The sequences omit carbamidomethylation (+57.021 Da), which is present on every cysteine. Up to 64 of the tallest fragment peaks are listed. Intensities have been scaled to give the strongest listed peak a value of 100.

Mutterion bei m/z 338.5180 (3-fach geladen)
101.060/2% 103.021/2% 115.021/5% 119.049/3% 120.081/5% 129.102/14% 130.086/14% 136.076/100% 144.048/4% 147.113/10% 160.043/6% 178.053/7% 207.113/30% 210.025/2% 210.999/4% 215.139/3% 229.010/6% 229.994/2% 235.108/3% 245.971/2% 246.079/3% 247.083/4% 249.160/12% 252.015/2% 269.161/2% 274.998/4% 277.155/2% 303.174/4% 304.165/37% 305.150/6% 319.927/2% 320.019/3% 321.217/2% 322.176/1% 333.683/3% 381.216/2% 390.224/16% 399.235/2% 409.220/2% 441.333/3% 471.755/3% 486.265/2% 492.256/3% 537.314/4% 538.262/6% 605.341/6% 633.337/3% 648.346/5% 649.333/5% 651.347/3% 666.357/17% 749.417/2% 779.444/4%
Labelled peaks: 147.113: y1 | 381.216: y3 | 537.314: y4 | 269.161: y4^2 | 666.357: y5 | 333.683: y5^2 | 779.444: y6 | 390.224: y6^2 | 471.755: y7^2 | 235.108: b2 | 633.337: b5 | 129.102: y1-18 | 130.086: y1-17 | 277.155: y2-17 | 648.346: y5-18 | 649.333: y5-17 | 207.113: a2 | 605.341: a5 | 399.235: internal IER | 486.265: internal IERS | 120.081: immonium F | 136.076: immonium Y
Suggested sequence: AYIERSFK - 0.99
PTMs: none
Molecular formula: C47H72N12O13
Intensity explained: 63%
Bond coverage: 6 of 7
Measured neutral mass: 1012.532 Da
Order not fixed by the main ion series: S6-F7

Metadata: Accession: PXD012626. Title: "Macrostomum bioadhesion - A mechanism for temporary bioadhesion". Derived from Macrostomum lignano. Recorded for this sample: strain: DV1; material: adhesive footprints. Proteins were proteolysed with trypsin. Peptides were fragmented with HCD and the spectra were recorded on Q Exactive.